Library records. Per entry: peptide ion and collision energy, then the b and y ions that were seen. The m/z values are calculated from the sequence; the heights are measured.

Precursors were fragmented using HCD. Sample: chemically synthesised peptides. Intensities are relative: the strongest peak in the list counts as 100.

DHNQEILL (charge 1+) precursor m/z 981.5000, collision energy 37
253.093 100 b2
367.136 39 b3
495.195 23 b4
624.237 31 b5
737.321 5 b6

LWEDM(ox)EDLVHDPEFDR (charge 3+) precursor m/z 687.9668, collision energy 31
175.119 19 y1
290.146 3 y2
300.171 41 b2
429.213 3 b3
437.214 6 y3
458.201 16 y7(2+)
507.736 3 y8(2+)
564.278 6 y9(2+)
621.791 8 y10(2+)
663.310 100 y5
686.312 9 y11(2+)
759.830 16 y12(2+)
778.337 26 y6
817.344 41 y13(2+)
881.865 87 y14(2+)
915.396 39 y7
935.345 2 b7
974.905 21 y15(2+)
1014.464 15 y8
1127.548 7 y9
1242.575 4 y10
1371.618 1 y11

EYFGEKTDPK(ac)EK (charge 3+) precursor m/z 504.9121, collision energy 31
147.113 9 y1
272.160 17 y4(2+)
276.155 10 y2
293.113 5 b2
444.245 23 y7(2+)
446.261 9 y3
508.767 6 y8(2+)
537.277 80 y9(2+)
543.314 100 y4
610.812 74 y10(2+)
658.341 14 y5
692.343 4 y11(2+)
759.388 33 y6
887.483 9 y7
1073.547 1 y9

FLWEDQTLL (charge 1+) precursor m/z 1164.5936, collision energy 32
261.160 92 b2
447.239 82 b3
576.282 100 b4
691.309 71 b5
819.367 32 b6
920.415 59 b7

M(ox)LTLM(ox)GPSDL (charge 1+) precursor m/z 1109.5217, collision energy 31
261.127 82 b2
362.174 73 b3
431.214 83 y4
475.258 41 b4
488.235 100 y5
622.294 39 b5
635.271 84 y6
679.315 15 b6
748.355 28 y7

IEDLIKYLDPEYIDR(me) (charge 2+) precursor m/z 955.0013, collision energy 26
189.135 13 y1
358.161 17 b3
471.245 41 b4
580.309 3 y4
584.329 23 b5
663.340 24 y10(2+)
712.424 4 b6
719.882 8 y11(2+)
776.424 9 y12(2+)
806.404 100 y6
833.938 18 y13(2+)
875.487 19 b7
898.459 3 y14(2+)
921.431 30 y7
988.571 17 b8
1034.515 28 y8
1103.598 60 b9
1197.579 67 y9
1325.674 41 y10
1438.758 9 y11
1720.868 4 b14

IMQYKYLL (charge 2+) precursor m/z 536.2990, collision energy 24
132.102 32 y1
245.132 44 b2
245.186 11 y2
373.190 17 b3
408.249 1 y3
414.237 16 y6(2+)
470.752 7 b7(2+)
479.757 25 y7(2+)
664.349 4 b5
699.408 42 y5
827.466 100 y6
940.496 31 b7
958.507 30 y7

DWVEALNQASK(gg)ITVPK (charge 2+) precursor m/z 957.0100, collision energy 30
147.113 10 y1
244.166 100 y2
302.114 69 b2
343.234 9 y3
401.182 25 b3
444.282 15 y4
530.225 15 b4
557.366 10 y5
601.262 23 b5
714.346 11 b6
799.504 4 y6
886.536 12 y7
1027.484 8 b9
1085.631 15 y9
1199.674 30 y10
1312.758 14 y11
1383.795 11 y12
1512.838 8 y13

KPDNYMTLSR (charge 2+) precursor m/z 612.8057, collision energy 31
175.119 10 y1
226.155 16 b2
262.151 5 y2
341.182 9 b3
375.235 4 y3
476.283 11 y4
548.758 35 y9(2+)
607.323 23 y5
618.288 3 b5
770.387 15 y6
850.376 3 b7
884.429 38 y7
963.460 4 b8
999.456 45 y8
1050.492 2 b9
1096.509 100 y9

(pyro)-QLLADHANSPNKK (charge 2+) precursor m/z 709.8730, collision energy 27
147.113 27 y1
225.123 1 b2
275.208 15 y2
338.207 28 b3
389.251 4 y3
409.245 8 b4
448.241 100 y8(2+)
467.225 1 b9(2+)
486.303 27 y4
505.754 21 y9(2+)
524.271 5 b5
541.273 27 y10(2+)
573.336 16 y5
597.815 20 y11(2+)
636.820 4 b12(2+)
661.330 26 b6
687.378 24 y6
732.367 21 b7
758.416 30 y7
846.410 19 b8
895.474 18 y8
933.442 27 b9
1010.501 12 y9
1030.495 1 b10
1081.538 7 y10
1144.538 16 b11
1272.633 14 b12

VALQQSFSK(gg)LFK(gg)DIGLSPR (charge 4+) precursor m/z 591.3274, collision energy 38
171.113 26 b2
175.119 6 y1
272.172 16 y2
284.197 5 b3
359.204 31 y3
412.255 3 b4
472.288 16 y4
500.283 6 y8(2+)
501.288 1 y11(3+)
529.309 100 y5
540.314 3 b5
573.817 7 y9(2+)
627.346 2 b6
630.359 2 y10(2+)
642.393 34 y6
682.372 2 b11(2+)
731.399 2 y17(3+)
751.428 5 y11(2+)
757.420 46 y7
794.944 5 y12(2+)
861.446 1 b8
868.478 2 y13(2+)
911.994 3 y14(2+)
999.558 17 y8
1094.592 1 b18(2+)
1146.627 20 y9
1259.711 12 y10
1501.849 1 y11

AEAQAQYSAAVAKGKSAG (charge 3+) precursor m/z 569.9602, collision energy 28
147.076 2 y2
201.087 88 b2
234.108 4 y3
272.124 21 b3
309.682 3 y7(2+)
359.216 4 y8(2+)
362.203 2 y4
394.735 4 y9(2+)
400.183 9 b4
419.225 13 y5
430.253 6 y10(2+)
471.220 5 b5
473.769 19 y11(2+)
547.320 12 y6
555.301 48 y12(2+)
599.278 2 b6
618.357 25 y7
619.330 35 y13(2+)
654.849 100 y14(2+)
717.425 13 y8
718.878 27 y15(2+)
737.886 2 b15(2+)
754.397 61 y16(2+)
788.462 14 y9
818.918 2 y17(2+)
859.500 9 y10
946.532 15 y11
1109.595 11 y12
1237.654 2 y13
1308.691 2 y14